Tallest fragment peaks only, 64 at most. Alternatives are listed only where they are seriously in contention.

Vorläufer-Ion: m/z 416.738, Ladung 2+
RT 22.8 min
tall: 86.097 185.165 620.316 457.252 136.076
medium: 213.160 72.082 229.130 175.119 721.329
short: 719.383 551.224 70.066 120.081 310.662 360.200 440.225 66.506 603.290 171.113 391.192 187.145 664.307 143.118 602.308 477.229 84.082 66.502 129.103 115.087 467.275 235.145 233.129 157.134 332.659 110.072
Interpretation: IVYPGQR - 99%
Mods: none; Molecular formula: C38H61N11O10; Calculated mass: 831.4603 Da; Explained intensity: 85%; Bonds covered: 5 of 6; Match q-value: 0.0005; Protein: Glycoside hydrolase, family 25 (Pden_2185, A1B433); Location: 214-220; Species: Paracoccus denitrificans; Observed mass: 831.461 Da
Peak assignments: 175.119 y1 | 360.200 y3 | 457.252 y4 | 229.130 y4^2 | 620.316 y5 | 310.662 y5^2 | 719.383 y6 | 213.160 b2 | 440.225 y4-NH3 | 603.290 y5-NH3 | 185.165 a2 | 70.066 imm(P) | 72.082 imm(V) | 86.097 imm(L/I) | 136.076 imm(Y)
Probable co-eluting peptide: LGLC[Carbamidomethyl]SER, 2+, precursor 417.71. Ions: 171.113 b2 | 391.192 y3 | 551.224 y4 | 664.307 y5 | 721.329 y6

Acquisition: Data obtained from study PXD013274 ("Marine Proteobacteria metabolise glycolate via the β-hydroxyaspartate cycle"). In terms of species, the sample is from Paracoccus denitrificans PD1222. Sample conditions: strain: PD1222; material: cells; time: mid-exponential phase; extract: SDS lysate, tryptic peptides (SP3). Protease: trypsin. The instrument used was Q Exactive.